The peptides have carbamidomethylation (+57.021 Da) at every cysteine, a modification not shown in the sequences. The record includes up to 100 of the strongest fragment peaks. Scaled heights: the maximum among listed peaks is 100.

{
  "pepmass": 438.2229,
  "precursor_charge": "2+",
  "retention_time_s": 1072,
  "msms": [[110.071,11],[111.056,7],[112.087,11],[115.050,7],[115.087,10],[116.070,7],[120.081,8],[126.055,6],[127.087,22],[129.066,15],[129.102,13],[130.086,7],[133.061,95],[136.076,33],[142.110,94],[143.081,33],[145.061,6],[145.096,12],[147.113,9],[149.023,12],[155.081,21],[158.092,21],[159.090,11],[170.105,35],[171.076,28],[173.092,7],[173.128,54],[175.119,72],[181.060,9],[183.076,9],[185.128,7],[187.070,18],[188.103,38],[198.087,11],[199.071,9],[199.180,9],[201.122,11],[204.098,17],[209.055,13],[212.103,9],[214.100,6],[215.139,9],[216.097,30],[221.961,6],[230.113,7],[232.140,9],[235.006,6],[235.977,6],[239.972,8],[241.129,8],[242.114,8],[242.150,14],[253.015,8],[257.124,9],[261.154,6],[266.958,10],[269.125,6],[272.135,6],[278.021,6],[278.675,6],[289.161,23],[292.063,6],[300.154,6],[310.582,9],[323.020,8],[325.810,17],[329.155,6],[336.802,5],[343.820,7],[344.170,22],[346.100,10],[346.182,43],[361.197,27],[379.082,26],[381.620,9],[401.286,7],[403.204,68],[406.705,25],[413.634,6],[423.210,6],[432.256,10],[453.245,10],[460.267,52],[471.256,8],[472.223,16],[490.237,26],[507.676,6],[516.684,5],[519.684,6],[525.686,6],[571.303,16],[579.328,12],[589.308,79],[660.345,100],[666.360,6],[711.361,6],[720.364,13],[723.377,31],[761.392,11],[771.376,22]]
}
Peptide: NTAEVWR (99%)
Modified residues: none; Calculated monoisotopic mass: 874.4297 Da; Precursor error: +1.7 ppm; Residues whose order the peaks leave open: none
Assignments: y5 (660.345), y4 (589.308), y1 (175.119), y3 (460.267), a2 (188.103), b2 (216.097), y2 (361.197), y2-NH3 (344.170), y1-NH3 (158.092), y4-H2O (571.303), imm R-NH3 (112.087), y6 (761.392), imm W (159.090), b2-H2O (198.087), b2-NH3 (199.071), b3-H2O (269.125), int(AEV) (300.154)

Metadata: Proteins were subjected to digestion with trypsin. Acquisition details: instrument Q Exactive, fragmentation HCD.